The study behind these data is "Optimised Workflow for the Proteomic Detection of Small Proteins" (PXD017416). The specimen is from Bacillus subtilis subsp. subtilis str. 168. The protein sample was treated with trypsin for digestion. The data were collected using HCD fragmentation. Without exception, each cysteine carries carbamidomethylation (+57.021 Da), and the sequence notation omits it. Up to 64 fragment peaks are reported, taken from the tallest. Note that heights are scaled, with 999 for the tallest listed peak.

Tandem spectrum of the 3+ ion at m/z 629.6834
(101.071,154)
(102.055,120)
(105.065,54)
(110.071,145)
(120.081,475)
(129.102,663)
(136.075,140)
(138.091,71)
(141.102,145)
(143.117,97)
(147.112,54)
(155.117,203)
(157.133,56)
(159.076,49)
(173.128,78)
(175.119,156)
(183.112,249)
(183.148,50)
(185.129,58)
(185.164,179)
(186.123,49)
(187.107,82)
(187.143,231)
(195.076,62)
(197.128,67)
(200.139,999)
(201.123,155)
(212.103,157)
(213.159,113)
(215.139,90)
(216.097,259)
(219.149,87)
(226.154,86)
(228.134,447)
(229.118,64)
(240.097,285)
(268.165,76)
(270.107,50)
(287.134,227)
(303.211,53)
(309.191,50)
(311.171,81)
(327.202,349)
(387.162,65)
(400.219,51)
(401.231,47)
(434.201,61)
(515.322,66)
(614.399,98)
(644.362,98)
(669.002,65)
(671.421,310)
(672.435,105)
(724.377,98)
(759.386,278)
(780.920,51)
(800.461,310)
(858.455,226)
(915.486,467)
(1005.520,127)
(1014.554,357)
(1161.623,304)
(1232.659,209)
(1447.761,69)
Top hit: NLVISQAFVDEGPTLKR - 99%
Calculated monoisotopic mass: 1886.0262 Da
Matched intensity: 63%
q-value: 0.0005
Measured neutral mass: 1886.028 Da
Specificity: one end was not made by the enzyme
Residues whose order the peaks leave open: N1-L2, S5-Q6, P13-L15
Peak annotations: 101.071 = imm(Q); 102.055 = imm(E); 120.081 = imm(F); 173.128 = internal-IS-28; 175.119 = y1; 183.112 = internal-IS-18; 185.164 = internal-LV-28; 187.143 = internal-TL-28; 197.128 = internal-TL-18; 200.139 = a2; 201.123 = internal-IS; 213.159 = internal-LV; 215.139 = internal-TL; 216.097 = internal-SQ; 228.134 = b2; 287.134 = internal-SQA; 303.211 = y2; 309.191 = b3-18; 327.202 = b3; 400.219 = internal-ISQA; 434.201 = internal-SQAF; 614.399 = y5; 671.421 = y6; 724.377 = y13(2+); 780.920 = y14(2+); 800.461 = y7; 915.486 = y8; 1014.554 = y9; 1161.623 = y10; 1232.659 = y11; 1447.761 = y13